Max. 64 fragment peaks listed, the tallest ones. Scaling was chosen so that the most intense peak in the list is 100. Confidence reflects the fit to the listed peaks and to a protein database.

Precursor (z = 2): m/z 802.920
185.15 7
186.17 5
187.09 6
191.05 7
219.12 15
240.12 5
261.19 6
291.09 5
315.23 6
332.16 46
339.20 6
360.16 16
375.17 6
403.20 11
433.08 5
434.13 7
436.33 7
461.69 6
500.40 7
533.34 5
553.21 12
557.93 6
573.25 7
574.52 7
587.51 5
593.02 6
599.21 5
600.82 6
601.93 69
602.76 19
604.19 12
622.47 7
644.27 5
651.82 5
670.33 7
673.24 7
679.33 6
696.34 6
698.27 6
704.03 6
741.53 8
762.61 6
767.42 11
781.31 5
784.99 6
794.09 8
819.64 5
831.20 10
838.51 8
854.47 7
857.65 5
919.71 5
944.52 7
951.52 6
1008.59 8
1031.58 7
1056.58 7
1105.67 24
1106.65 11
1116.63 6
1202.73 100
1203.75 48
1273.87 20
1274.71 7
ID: ALM[+15.9949]APPGLAYAALSDK [near certain, 99%]
Formula: C72H117N17O22S
Cleavages seen: 8 of 15
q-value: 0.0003
Protein match: Tritium exchange subunit (Ccel_1188, B8I045)
Protein positions: 194-209
Order not shown by the fragments: A1-L2, L8-Y10, A12-K16
Peak identities:
185.15	b2
332.16	b3
375.17	a4
403.20	b4
500.40	b5
533.34	y5
553.21	y11^2
601.93	y12^2
604.19	y6
767.42	y7 or b8
794.09	p-H2O^2
951.52	y9
1008.59	y10
1105.67	y11
1106.65	y11 13C
1202.73	y12
1203.75	y12 13C
1273.87	y13
1274.71	y13 13C

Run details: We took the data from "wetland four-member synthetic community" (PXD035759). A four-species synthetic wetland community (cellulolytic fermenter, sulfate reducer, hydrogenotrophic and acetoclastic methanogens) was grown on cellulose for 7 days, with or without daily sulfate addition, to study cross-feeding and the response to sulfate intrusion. The sample: organism: Ruminiclostridium cellulolyticum + Desulfovibrio vulgaris + Methanospirillum hungatei + Methanosaeta concilii; strain: H10 + Hildenborough + JF-1 + GP6; material: cells (quad-culture cell pellet); medium: modified VM medium with 10 g/L cellulose. The protein sample was treated with trypsin for digestion. Instrument: LTQ Orbitrap Elite (fragmentation by HCD). Low-resolution MS/MS; allow 0.5 m/z on fragment masses.